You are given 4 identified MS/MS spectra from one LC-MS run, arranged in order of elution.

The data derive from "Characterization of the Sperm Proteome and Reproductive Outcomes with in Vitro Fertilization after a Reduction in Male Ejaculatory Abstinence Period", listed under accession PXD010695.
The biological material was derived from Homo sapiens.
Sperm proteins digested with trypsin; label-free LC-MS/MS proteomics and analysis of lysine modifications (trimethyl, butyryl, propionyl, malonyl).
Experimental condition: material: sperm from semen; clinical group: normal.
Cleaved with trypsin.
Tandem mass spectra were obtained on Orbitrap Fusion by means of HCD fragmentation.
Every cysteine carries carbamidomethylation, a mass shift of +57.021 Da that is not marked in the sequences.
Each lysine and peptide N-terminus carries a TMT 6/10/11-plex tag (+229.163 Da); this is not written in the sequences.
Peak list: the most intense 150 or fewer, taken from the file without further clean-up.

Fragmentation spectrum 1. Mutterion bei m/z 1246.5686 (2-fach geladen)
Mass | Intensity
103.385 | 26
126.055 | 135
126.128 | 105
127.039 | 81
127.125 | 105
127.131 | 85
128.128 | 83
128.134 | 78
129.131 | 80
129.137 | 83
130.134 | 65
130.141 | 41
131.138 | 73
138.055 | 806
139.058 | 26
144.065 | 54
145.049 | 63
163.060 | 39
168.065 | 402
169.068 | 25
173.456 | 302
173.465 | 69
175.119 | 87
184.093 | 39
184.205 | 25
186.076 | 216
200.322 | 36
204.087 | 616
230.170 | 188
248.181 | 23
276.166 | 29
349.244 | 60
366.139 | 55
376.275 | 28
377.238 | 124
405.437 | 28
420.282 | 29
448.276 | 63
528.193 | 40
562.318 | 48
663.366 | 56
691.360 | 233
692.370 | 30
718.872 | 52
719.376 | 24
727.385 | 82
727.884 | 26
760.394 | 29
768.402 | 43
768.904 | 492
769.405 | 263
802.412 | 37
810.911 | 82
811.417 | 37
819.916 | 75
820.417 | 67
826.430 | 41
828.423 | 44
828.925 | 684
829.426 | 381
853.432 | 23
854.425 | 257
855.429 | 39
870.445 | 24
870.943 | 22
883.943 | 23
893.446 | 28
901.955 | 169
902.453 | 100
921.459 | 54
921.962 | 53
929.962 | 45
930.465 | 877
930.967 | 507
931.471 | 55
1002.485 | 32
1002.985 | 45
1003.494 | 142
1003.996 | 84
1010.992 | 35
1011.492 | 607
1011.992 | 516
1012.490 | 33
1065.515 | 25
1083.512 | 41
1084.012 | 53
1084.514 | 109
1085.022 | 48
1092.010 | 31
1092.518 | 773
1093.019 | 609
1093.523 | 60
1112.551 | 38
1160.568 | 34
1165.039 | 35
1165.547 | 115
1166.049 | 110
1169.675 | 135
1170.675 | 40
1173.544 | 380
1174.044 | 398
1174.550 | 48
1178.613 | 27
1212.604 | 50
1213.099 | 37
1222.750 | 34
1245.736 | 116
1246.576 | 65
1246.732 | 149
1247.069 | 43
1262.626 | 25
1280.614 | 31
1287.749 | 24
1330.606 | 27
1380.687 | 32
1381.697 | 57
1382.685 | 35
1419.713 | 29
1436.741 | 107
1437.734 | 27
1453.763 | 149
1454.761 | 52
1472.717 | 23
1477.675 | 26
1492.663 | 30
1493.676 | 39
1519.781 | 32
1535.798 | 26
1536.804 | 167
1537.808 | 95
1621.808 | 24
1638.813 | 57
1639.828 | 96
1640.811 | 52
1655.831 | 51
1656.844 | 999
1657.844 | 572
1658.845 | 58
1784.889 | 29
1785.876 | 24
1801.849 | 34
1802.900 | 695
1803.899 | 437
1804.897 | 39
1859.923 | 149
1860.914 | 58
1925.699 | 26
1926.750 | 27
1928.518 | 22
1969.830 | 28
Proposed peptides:
1. FANEYPN(HexNAc2Hex3Fuc1)ITR (prob. 90%)
Modifications: an N-glycan of composition HexNAc2Hex3Fuc1 on N7
Share of listed intensity explained: 74%
Cleavages seen: 8 of 9
Peak assignments: reporter ion at 126.128; reporter ion at 127.125; reporter ion at 127.131; reporter ion at 128.128; reporter ion at 128.134; reporter ion at 129.131; reporter ion at 129.137; reporter ion at 130.134; reporter ion at 130.141; reporter ion at 131.138; HexNAc fragment at 138.055; HexNAc fragment isotope at 139.058; HexNAc fragment at 144.065; HexNAc-2H2O at 168.065; HexNAc-2H2O isotope at 169.068; y(1) at 175.119; HexNAc-H2O at 186.076; HexNAc at 204.087; tag ion at 230.170; y(2) at 276.166; a(1) at 349.244; HexHexNAc at 366.139; b(1) at 377.238; a(2) at 420.282; b(2) at 448.276; Hex2HexNAc at 528.193; b(3) at 562.318; a(4) at 663.366; b(4) at 691.360; b(4) isotope at 692.370; Y0²⁺ at 727.385; Y0²⁺ isotope at 727.884; a(5) at 826.430; Y1²⁺ at 828.925; Y1²⁺ isotope at 829.426; b(5) at 854.425; b(5) isotope at 855.429; Y1+Fuc²⁺ at 901.955; Y1+Fuc²⁺ isotope at 902.453; Y2²⁺ at 930.465; Y2²⁺ isotope at 930.967; Y2²⁺ 2nd isotope at 931.471; Y2+Fuc²⁺ at 1003.494; Y2+Fuc²⁺ isotope at 1003.996; Y3²⁺ at 1011.492; Y3²⁺ isotope at 1011.992; Y3²⁺ 2nd isotope at 1012.490; b(7) at 1065.515; Y4²⁺ at 1092.518; Y4²⁺ isotope at 1093.019; Y4²⁺ 2nd isotope at 1093.523; Y5²⁺ at 1173.544; Y5²⁺ isotope at 1174.044; Y5²⁺ 2nd isotope at 1174.550; b(8) at 1178.613; parent²⁺ at 1246.576; parent²⁺ isotope at 1247.069; b(9)-NH3 at 1262.626; Y0 at 1453.763; Y0 isotope at 1454.761; Y1 at 1656.844; Y1 isotope at 1657.844; Y1 2nd isotope at 1658.845; Y1+Fuc at 1802.900; Y1+Fuc isotope at 1803.899; Y1+Fuc 2nd isotope at 1804.897; Y2 at 1859.923; Y2 isotope at 1860.914

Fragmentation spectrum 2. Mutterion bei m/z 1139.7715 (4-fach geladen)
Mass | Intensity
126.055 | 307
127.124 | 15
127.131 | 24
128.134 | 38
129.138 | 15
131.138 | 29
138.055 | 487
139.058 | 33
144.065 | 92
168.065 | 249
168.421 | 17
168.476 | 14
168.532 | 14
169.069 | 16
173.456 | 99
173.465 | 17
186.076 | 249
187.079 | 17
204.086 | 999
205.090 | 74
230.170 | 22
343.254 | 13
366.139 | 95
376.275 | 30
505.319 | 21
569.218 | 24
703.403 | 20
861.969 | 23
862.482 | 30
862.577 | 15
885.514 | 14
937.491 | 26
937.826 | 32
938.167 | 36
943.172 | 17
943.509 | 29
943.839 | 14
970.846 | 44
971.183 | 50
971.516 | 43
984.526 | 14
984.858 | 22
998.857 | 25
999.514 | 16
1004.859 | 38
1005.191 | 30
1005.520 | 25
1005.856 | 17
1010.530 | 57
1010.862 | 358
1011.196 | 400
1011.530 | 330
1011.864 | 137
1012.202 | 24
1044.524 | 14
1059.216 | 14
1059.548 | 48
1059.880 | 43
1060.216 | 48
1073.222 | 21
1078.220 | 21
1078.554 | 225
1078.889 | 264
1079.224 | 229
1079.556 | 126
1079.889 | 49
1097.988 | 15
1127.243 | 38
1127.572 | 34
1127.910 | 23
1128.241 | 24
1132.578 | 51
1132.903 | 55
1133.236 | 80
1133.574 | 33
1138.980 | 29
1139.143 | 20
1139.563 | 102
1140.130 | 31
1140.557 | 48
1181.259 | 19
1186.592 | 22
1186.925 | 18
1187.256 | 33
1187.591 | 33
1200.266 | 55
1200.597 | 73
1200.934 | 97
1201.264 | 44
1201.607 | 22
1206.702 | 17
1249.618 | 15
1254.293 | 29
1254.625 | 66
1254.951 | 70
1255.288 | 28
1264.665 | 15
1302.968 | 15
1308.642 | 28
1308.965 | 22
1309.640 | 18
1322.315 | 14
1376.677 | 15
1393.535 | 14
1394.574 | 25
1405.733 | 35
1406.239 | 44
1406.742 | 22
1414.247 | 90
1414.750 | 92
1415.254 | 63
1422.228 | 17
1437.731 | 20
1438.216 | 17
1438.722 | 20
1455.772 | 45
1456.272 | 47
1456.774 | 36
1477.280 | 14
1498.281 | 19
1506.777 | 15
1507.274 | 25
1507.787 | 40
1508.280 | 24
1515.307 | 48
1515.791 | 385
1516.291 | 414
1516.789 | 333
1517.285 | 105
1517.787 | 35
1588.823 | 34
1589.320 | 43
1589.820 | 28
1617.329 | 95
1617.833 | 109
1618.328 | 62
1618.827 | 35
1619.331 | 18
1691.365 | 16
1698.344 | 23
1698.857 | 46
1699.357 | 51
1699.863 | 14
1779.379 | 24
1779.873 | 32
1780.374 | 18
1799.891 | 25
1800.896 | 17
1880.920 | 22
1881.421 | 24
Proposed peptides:
1. IENYINESTEAQSEQKEK, glycosylated (about 1728 Da of glycan, composition uncertain), taking the precursor as the M+1 isotope peak (prob. 90%)
Peak assignments: reporter ion at 127.124; reporter ion at 127.131; reporter ion at 128.134; reporter ion at 129.138; reporter ion at 131.138; HexNAc fragment at 138.055; HexNAc fragment isotope at 139.058; HexNAc fragment at 144.065; HexNAc-2H2O at 168.065; HexNAc-H2O at 186.076; HexNAc-H2O isotope at 187.079; HexNAc at 204.086; HexNAc isotope at 205.090; tag ion at 230.170; b(1) at 343.254; HexHexNAc at 366.139; y(1) at 376.275; y(2) at 505.319; y(8)²⁺ at 703.403; y(11)²⁺ at 861.969; b(5) at 862.482; y(3) at 862.577; Y0³⁺ at 943.172; Y0³⁺ isotope at 943.509; Y0³⁺ 2nd isotope at 943.839; Y1³⁺ at 1010.862; Y1³⁺ isotope at 1011.196; Y1³⁺ 2nd isotope at 1011.530; Y1³⁺ 3rd isotope at 1011.864; Y1+Fuc³⁺ at 1059.548; Y1+Fuc³⁺ isotope at 1059.880; Y1+Fuc³⁺ 2nd isotope at 1060.216; Y2³⁺ at 1078.554; Y2³⁺ isotope at 1078.889; Y2³⁺ 2nd isotope at 1079.224; Y2³⁺ 3rd isotope at 1079.556; Y2+Fuc³⁺ at 1127.243; Y2+Fuc³⁺ isotope at 1127.572; Y2+Fuc³⁺ 2nd isotope at 1127.910; Y2+Fuc³⁺ 3rd isotope at 1128.241; Y3³⁺ at 1132.578; Y3³⁺ isotope at 1132.903; Y3³⁺ 2nd isotope at 1133.236; Y3³⁺ 3rd isotope at 1133.574; Y4³⁺ at 1186.592; Y4³⁺ isotope at 1186.925; Y4³⁺ 2nd isotope at 1187.256; Y4³⁺ 3rd isotope at 1187.591; y(6) at 1206.702; Y0²⁺ at 1414.247; Y0²⁺ isotope at 1414.750; Y0²⁺ 2nd isotope at 1415.254; Y1²⁺ at 1515.791; Y1²⁺ isotope at 1516.291; Y1²⁺ 2nd isotope at 1516.789; Y1²⁺ 3rd isotope at 1517.285; Y1+Fuc²⁺ at 1588.823; Y1+Fuc²⁺ isotope at 1589.320; Y1+Fuc²⁺ 2nd isotope at 1589.820; Y2²⁺ at 1617.329; Y2²⁺ isotope at 1617.833; Y2²⁺ 2nd isotope at 1618.328; Y2²⁺ 3rd isotope at 1618.827; Y3²⁺ at 1698.344; Y3²⁺ isotope at 1698.857; Y3²⁺ 2nd isotope at 1699.357; Y3²⁺ 3rd isotope at 1699.863; Y4²⁺ at 1779.379; Y4²⁺ isotope at 1779.873; Y4²⁺ 2nd isotope at 1780.374

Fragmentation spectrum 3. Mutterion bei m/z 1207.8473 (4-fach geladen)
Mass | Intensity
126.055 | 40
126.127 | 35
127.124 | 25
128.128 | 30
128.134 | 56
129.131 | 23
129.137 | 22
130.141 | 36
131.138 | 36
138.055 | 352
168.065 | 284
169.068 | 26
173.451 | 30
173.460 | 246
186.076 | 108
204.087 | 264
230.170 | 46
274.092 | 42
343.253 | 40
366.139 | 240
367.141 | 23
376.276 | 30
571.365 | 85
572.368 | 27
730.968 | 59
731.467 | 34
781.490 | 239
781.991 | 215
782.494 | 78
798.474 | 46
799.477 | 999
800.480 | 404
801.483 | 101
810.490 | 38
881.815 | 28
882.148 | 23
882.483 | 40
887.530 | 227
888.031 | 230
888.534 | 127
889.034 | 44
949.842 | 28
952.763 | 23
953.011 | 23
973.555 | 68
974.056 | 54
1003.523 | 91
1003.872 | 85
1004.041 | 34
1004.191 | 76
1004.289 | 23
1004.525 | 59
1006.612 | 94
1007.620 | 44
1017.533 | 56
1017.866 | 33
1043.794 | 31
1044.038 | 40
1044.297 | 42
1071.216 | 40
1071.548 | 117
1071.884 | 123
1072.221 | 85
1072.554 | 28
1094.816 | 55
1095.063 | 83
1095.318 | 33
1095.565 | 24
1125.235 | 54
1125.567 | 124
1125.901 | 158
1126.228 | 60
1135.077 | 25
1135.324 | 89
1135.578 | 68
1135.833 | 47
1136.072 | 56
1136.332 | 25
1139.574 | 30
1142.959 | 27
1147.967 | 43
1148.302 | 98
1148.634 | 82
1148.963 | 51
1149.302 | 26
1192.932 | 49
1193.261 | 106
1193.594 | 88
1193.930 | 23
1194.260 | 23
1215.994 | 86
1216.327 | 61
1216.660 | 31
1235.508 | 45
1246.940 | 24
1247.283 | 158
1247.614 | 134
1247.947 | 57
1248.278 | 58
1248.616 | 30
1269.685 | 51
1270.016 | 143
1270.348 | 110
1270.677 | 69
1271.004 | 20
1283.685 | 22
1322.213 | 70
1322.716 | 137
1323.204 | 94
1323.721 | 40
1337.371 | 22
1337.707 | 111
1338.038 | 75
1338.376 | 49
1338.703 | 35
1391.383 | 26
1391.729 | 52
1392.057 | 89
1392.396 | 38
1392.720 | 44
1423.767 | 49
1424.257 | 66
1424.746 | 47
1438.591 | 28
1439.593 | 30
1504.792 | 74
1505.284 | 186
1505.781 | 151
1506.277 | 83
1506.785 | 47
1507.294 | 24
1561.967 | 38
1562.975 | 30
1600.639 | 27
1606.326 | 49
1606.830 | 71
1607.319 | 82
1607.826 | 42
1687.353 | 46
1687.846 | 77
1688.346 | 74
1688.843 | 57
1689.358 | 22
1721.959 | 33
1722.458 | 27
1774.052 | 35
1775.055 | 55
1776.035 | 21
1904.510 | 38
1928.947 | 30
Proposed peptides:
1. LLDLDPRPTMDGDPDTPKPVSFTVK plus O-linked sugar of composition HexNAc3Hex3NeuAc1 (+1386.492 Da), site not determined (prob. 90%)
Peak assignments: reporter ion at 126.127; reporter ion at 127.124; reporter ion at 128.128; reporter ion at 128.134; reporter ion at 129.131; reporter ion at 129.137; reporter ion at 130.141; reporter ion at 131.138; HexNAc fragment at 138.055; HexNAc-2H2O at 168.065; HexNAc-2H2O isotope at 169.068; HexNAc-H2O at 186.076; HexNAc at 204.087; tag ion at 230.170; NeuAc-H2O at 274.092; b(1) at 343.253; HexHexNAc at 366.139; HexHexNAc isotope at 367.141; y(1) at 376.276; b(3) at 571.365; b(3) isotope at 572.368; y(9)²⁺ at 730.968; y(9)²⁺ isotope at 731.467; y(10)²⁺ at 781.490; y(10)²⁺ isotope at 781.991; y(10)²⁺ 2nd isotope at 782.494; b(5) at 799.477; b(5) isotope at 800.480; b(5) 2nd isotope at 801.483; y(5) at 810.490; y(20)³⁺ at 881.815; y(20)³⁺ isotope at 882.148; y(20)³⁺ 2nd isotope at 882.483; y(12)²⁺ at 887.530; y(12)²⁺ isotope at 888.031; y(12)²⁺ 2nd isotope at 888.534; y(12)²⁺ 3rd isotope at 889.034; y(14)²⁺ at 973.555; y(14)²⁺ isotope at 974.056; y(7) at 1006.612; y(7) isotope at 1007.620; Y0³⁺ at 1147.967; Y0³⁺ isotope at 1148.302; Y0³⁺ 2nd isotope at 1148.634; Y0³⁺ 3rd isotope at 1148.963; y(20)²⁺ at 1322.213; y(20)²⁺ isotope at 1322.716; y(10) at 1561.967; y(10) isotope at 1562.975; y(12) at 1774.052; y(12) isotope at 1775.055

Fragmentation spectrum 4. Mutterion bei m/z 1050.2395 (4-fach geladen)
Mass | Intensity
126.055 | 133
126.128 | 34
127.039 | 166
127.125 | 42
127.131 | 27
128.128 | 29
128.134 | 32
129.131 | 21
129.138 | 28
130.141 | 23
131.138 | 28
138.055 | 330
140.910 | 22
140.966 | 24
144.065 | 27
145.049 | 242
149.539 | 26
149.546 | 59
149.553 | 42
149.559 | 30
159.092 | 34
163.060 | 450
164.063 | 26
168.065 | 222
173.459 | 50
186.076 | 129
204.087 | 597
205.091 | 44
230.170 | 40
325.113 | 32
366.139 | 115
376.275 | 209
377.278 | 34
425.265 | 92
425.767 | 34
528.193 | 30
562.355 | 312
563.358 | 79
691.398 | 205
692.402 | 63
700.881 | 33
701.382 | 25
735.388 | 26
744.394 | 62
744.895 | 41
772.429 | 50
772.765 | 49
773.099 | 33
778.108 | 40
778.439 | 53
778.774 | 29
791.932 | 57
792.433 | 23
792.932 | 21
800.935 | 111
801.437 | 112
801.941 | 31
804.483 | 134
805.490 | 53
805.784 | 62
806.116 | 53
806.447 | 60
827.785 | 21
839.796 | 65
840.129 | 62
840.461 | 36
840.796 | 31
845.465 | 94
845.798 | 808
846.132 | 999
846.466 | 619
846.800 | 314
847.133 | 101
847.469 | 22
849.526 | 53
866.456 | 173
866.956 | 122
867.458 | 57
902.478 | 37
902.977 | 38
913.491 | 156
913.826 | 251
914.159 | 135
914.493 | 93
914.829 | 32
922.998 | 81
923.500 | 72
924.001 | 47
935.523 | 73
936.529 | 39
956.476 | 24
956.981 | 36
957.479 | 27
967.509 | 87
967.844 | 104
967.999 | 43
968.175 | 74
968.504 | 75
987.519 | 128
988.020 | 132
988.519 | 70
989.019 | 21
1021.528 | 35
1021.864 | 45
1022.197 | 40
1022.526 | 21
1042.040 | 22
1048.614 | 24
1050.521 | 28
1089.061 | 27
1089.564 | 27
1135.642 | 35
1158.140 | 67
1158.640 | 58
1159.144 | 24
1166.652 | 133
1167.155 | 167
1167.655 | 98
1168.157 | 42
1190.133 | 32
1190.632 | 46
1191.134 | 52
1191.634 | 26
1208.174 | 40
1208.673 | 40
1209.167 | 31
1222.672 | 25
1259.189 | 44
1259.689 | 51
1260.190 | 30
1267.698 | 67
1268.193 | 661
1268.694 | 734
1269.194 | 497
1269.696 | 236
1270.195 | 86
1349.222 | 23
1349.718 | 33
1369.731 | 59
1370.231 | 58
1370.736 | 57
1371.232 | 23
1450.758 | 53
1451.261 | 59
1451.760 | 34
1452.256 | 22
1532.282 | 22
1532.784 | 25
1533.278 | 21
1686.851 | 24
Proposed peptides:
1. KFDN(HexNAc2Hex9)FSSLMLEWK with an M+1 precursor (prob. 90%)
Modifications: an N-glycan of composition HexNAc2Hex9 on N4
Share of listed intensity explained: 68%
Cleavages seen: 10 of 12
Peak assignments: reporter ion at 126.128; reporter ion at 127.125; reporter ion at 127.131; reporter ion at 128.128; reporter ion at 128.134; reporter ion at 129.131; reporter ion at 129.138; reporter ion at 130.141; reporter ion at 131.138; HexNAc fragment at 138.055; HexNAc fragment at 144.065; imm. W at 159.092; HexNAc-2H2O at 168.065; HexNAc-H2O at 186.076; HexNAc at 204.087; HexNAc isotope at 205.091; tag ion at 230.170; HexHexNAc at 366.139; y(1) at 376.275; y(1) isotope at 377.278; b(3)²⁺ at 425.265; b(3)²⁺ isotope at 425.767; Hex2HexNAc at 528.193; y(2) at 562.355; y(2) isotope at 563.358; y(3) at 691.398; y(3) isotope at 692.402; Y0³⁺ at 778.108; Y0³⁺ isotope at 778.439; Y0³⁺ 2nd isotope at 778.774; y(4) at 804.483; y(4) isotope at 805.490; Y1³⁺ at 845.798; Y1³⁺ isotope at 846.132; Y1³⁺ 2nd isotope at 846.466; Y1³⁺ 3rd isotope at 846.800; b(3) at 849.526; Y2³⁺ at 913.491; Y2³⁺ isotope at 913.826; Y2³⁺ 2nd isotope at 914.159; Y2³⁺ 3rd isotope at 914.493; y(5) at 935.523; y(5) isotope at 936.529; Y3³⁺ at 967.509; Y3³⁺ isotope at 967.844; Y3³⁺ 2nd isotope at 968.175; Y3³⁺ 3rd isotope at 968.504; Y4³⁺ at 1021.528; Y4³⁺ isotope at 1021.864; Y4³⁺ 2nd isotope at 1022.197; Y4³⁺ 3rd isotope at 1022.526; y(6) at 1048.614; y(7) at 1135.642; Y0²⁺ at 1166.652; Y0²⁺ isotope at 1167.155; Y0²⁺ 2nd isotope at 1167.655; Y0²⁺ 3rd isotope at 1168.157; y(8) at 1222.672; Y1²⁺ at 1268.193; Y1²⁺ isotope at 1268.694; Y1²⁺ 2nd isotope at 1269.194; Y1²⁺ 3rd isotope at 1269.696; y(9) at 1369.731; y(9) isotope at 1370.736; Y3²⁺ at 1450.758; Y3²⁺ isotope at 1451.261; Y3²⁺ 2nd isotope at 1451.760; Y3²⁺ 3rd isotope at 1452.256